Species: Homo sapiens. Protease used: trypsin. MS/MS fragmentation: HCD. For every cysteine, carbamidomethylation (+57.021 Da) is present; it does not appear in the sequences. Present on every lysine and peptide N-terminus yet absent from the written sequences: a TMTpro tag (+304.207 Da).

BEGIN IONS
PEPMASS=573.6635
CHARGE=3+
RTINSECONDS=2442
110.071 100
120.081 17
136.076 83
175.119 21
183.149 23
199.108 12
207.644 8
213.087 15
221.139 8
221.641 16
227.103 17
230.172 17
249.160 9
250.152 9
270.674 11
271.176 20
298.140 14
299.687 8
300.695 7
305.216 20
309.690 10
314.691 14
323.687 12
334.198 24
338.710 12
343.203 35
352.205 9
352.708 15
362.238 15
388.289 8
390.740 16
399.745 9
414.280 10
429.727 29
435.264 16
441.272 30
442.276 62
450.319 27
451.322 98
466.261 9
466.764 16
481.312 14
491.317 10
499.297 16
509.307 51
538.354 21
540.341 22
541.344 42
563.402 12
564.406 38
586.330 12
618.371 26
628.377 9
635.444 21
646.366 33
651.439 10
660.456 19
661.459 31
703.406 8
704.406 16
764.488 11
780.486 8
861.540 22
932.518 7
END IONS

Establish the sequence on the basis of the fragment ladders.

The 3+ precursor ion, m/z 573.6635, has neutral mass 1717.969 Da.

y ladder as read from the C-terminus, with water plus a proton (19.018) as the base:
y1 451.322: +432.304 = K(+304.21)
y2 564.406: +113.084 = L/I
y3 635.444: +71.038 = A
y4 764.488: +129.044 = E
y5 861.540: +97.052 = P
From: last y ion; to: whole peptide (MH+); difference: 857.44 = a stretch of undetermined residues

The b series goes from the N-terminus, and its starting value is a proton (1.007):
b1 362.238: +361.231 = G with the terminal +304.21
b2 509.307: +147.069 = F
b3 646.366: +137.059 = H

Joining the ladders at b 646.366 and y 861.540: 212.08 = a gap that fits D + P (order open)

Result: GFH<gap 212.08>PEALK, incomplete where a mass is shown. Leu and Ile weigh the same, so both are written L.

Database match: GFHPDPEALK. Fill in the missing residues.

The gap of 212.08 is PD, calculated 212.080.
The whole peptide comes to 1717.965 Da, against 1717.969 measured.

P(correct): 99%
What each peak is: immonium H = 110.071 | y1 = 451.322 | b2 = 509.307 | y2 = 564.406 | b3 = 646.366 | b5²⁺ = 429.727 | a3 = 618.371 | y5 = 861.540 | y3 = 635.444 | tag ion = 305.216 | immonium F = 120.081 | b1 = 362.238 | internal PEA = 298.140 | a2 = 481.312 | b3²⁺ = 323.687 | y4 = 764.488